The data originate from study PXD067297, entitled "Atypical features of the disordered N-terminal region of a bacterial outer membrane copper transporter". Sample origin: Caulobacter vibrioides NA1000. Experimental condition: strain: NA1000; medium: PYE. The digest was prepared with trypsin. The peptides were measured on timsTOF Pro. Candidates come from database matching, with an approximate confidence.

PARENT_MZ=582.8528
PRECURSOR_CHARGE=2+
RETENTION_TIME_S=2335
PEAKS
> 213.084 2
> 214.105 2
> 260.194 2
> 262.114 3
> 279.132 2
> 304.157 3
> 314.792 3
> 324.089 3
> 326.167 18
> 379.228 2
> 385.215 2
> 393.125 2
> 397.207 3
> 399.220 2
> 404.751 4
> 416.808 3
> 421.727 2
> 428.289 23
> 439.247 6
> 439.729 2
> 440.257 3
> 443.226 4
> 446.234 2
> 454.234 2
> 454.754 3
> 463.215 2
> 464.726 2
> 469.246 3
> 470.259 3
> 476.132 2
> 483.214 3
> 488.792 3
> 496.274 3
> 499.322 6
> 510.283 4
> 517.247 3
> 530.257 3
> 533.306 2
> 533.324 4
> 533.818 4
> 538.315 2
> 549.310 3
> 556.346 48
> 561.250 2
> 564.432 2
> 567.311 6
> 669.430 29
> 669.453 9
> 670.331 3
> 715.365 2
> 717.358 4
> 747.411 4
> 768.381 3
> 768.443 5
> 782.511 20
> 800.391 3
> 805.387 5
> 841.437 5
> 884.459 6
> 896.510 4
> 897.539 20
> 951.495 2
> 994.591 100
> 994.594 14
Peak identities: 556.346 y6; 669.430 y7; 428.289 y4; 782.511 y8; 897.539 y9; 994.594 y10; 567.311 int. PDLLGA; 499.322 y5; 533.324 y11++; 397.207 int. APDL; 488.792 y10-H2O++; 496.274 b5; 399.220 int. DLLG; 260.194 y2
Candidates, best first:
* VAPDLLGAPALK [confident]
Chemical formula: C54H93N13O15; Error: -0.3 ppm; Explained intensity: 40%; Backbone bonds with an ion: 9 of 11; Source protein: Uncharacterized protein (CCNA_01084, A0A0H3C8L3); Location: 220-231; Neutral mass: 1163.691 Da; Residues whose order the peaks leave open: P9-A10, L11-K12